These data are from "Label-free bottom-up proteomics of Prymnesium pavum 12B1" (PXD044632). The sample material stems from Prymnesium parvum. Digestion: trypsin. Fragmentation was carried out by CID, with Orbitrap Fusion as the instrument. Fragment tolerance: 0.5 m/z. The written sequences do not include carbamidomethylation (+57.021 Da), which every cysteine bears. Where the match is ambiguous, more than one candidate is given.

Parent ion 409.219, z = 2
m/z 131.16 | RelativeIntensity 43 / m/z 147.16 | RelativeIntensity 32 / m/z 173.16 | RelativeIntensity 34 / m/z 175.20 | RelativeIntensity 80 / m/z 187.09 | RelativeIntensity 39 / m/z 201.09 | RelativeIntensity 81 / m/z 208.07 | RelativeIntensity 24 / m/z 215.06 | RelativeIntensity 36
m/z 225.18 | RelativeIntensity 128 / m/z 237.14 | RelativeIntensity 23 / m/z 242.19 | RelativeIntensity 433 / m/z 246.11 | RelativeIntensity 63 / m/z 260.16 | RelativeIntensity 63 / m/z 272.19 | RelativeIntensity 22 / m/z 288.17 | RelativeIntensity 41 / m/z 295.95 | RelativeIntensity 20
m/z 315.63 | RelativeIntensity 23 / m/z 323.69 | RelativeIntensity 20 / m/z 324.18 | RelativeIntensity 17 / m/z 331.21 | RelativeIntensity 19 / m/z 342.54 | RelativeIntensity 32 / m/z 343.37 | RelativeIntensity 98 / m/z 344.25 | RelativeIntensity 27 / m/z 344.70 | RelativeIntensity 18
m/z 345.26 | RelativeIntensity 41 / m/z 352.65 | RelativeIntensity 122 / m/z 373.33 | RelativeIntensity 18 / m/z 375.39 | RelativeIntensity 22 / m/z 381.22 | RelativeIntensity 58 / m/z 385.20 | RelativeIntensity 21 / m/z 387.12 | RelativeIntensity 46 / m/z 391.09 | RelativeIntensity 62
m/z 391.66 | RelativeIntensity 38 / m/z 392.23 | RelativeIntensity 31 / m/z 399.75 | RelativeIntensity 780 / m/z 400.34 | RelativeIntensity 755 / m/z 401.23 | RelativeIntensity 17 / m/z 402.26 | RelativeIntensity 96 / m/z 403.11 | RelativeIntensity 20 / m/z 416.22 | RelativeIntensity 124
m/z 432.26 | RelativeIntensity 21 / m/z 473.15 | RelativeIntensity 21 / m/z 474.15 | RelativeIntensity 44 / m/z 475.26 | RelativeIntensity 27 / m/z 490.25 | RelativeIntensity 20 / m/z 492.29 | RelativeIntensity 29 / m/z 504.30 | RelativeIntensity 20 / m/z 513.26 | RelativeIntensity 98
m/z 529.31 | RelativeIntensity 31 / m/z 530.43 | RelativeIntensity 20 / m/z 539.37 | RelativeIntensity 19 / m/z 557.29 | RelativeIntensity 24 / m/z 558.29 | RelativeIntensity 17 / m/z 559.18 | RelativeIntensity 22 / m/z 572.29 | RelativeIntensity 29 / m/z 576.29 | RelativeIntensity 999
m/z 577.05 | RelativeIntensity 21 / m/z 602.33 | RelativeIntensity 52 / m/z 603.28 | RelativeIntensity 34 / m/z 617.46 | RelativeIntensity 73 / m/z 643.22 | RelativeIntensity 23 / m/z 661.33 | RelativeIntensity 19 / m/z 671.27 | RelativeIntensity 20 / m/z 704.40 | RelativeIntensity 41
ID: IQCAVAR
Match confidence: very high, 99%
Molecular formula: C33H60N12O10S
Backbone bonds with an ion: 6 of 6
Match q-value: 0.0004
Organism: Prymnesium parvum
Order not shown by the fragments: none
What each peak is:
y5	576.29
parent-H2O++	399.75
b2	242.19
b2-NH3	225.18
y4	416.22
y6++	352.65
b3	402.26
y1	175.20
y2	246.11
y3	345.26
y6	704.40
b5	572.29
b3-NH3	385.20
b3 13C	403.11